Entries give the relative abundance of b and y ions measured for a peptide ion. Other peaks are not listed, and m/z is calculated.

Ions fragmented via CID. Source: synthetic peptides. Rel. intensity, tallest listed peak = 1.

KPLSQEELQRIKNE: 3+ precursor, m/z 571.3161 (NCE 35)
170.123 0.001 (b3++)
226.155 0.023 (b2)
252.145 0.001 (y4++)
262.103 0.052 (y2)
277.668 0.001 (b5++)
330.195 0.003 (y5++)
339.239 0.010 (b3)
342.190 0.002 (b6++)
390.198 0.034 (y3)
394.225 0.007 (y6++)
406.711 0.007 (b7++)
426.271 0.009 (b4)
450.767 0.057 (y7++)
463.253 0.005 (b8++)
503.282 0.021 (y4)
515.288 0.056 (y8++)
527.282 0.007 (b9++)
554.330 0.019 (b5)
579.809 0.012 (y9++)
605.333 0.066 (b10++)
643.839 0.019 (y10++)
659.383 0.036 (y5)
661.875 0.155 (b11++)
683.372 0.031 (b6)
687.355 0.103 (y11++)
725.922 0.324 (b12++)
743.897 0.177 (y12++)
782.944 0.059 (b13++)
787.442 0.042 (y6)
792.423 1.000 (y13++)
812.415 0.045 (b7)
900.526 0.022 (y7)
925.499 0.011 (b8)
1029.569 0.012 (y8)
1053.557 0.004 (b9)
1158.611 0.005 (y9)
1209.659 0.001 (b10)
1286.670 0.001 (y10)
1322.743 0.006 (b11)
1373.702 0.002 (y11)

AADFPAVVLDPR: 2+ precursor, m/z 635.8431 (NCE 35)
258.108 0.124 (b3)
272.172 0.678 (y2)
385.232 0.002 (y7++)
387.199 0.142 (y3)
405.177 0.163 (b4)
433.758 0.080 (y8++)
500.283 0.143 (y4)
502.230 0.041 (b5)
507.293 0.097 (y9++)
564.806 0.050 (y10++)
573.267 0.038 (b6)
599.351 0.337 (y5)
600.325 0.090 (y11++)
672.335 0.208 (b7)
698.420 0.071 (y6)
769.457 0.077 (y7)
771.404 0.152 (b8)
866.509 1.000 (y8)
884.488 0.275 (b9)
999.515 0.593 (b10)
1013.578 0.033 (y9)
1096.567 0.001 (b11)
1128.605 0.039 (y10)
1199.642 0.001 (y11)

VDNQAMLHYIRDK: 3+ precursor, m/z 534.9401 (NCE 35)
209.624 0.001 (y3++)
215.103 0.074 (b2)
262.140 0.002 (y2)
266.166 0.001 (y4++)
329.146 0.014 (b3)
347.698 0.006 (y5++)
416.227 0.034 (y6++)
418.241 0.015 (y3)
455.216 0.009 (b8++)
457.204 0.023 (b4)
472.769 0.035 (y7++)
531.325 0.001 (y4)
538.289 0.015 (y8++)
573.808 0.162 (y9++)
593.290 0.002 (b10++)
637.837 0.115 (y10++)
659.282 0.007 (b6)
671.340 0.033 (b11++)
694.859 1.000 (y11++)
728.854 0.057 (b12++)
752.372 0.691 (y12++)
772.366 0.002 (b7)
831.447 0.008 (y6)
909.425 0.002 (b8)
944.531 0.002 (y7)
1072.488 0.002 (b9)
1075.572 0.001 (y8)
1146.609 0.001 (y9)
1185.572 0.001 (b10)
1341.673 0.001 (b11)

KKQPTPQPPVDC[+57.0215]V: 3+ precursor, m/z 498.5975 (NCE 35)
257.197 0.001 (b2)
278.117 0.034 (y2)
292.182 0.003 (b5++)
340.708 0.004 (b6++)
385.256 0.002 (b3)
393.144 0.035 (y3)
404.737 0.119 (b7++)
453.264 0.014 (b8++)
482.309 0.025 (b4)
492.212 0.019 (y4)
551.324 0.215 (b10++)
583.356 0.003 (b5)
589.265 0.005 (y5)
608.838 0.244 (b11++)
680.409 0.017 (b6)
683.345 0.021 (y12++)
686.318 0.050 (y6)
688.853 1.000 (b12++)
808.468 0.001 (b7)
814.376 0.001 (y7)
911.429 0.001 (y8)
1002.573 0.001 (b9)

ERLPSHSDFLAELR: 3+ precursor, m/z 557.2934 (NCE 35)
175.119 0.057 (y1)
209.126 0.002 (y3++)
286.151 0.047 (b2)
288.203 0.968 (y2)
292.164 0.003 (b5++)
301.187 0.001 (y5++)
360.693 0.340 (b6++)
374.721 0.019 (y6++)
399.235 0.053 (b3)
404.209 0.444 (b7++)
417.246 0.145 (y3)
432.235 0.004 (y7++)
461.723 1.000 (b8++)
488.283 0.606 (y4)
496.288 0.041 (b4)
535.257 0.550 (b9++)
544.280 0.093 (y9++)
583.320 0.447 (b5)
587.796 0.007 (y10++)
591.799 0.424 (b10++)
601.367 0.434 (y5)
627.317 0.440 (b11++)
636.323 0.077 (y11++)
691.839 0.954 (b12++)
692.865 0.102 (y12++)
720.379 0.129 (b6)
748.381 0.547 (b13++)
748.435 0.547 (y6)
807.411 0.013 (b7)
863.462 0.372 (y7)
922.438 0.036 (b8)
950.494 0.499 (y8)
1069.506 0.029 (b9)
1087.553 0.002 (y9)
1174.585 0.003 (y10)
1182.590 0.013 (b10)
1384.722 0.003 (y12)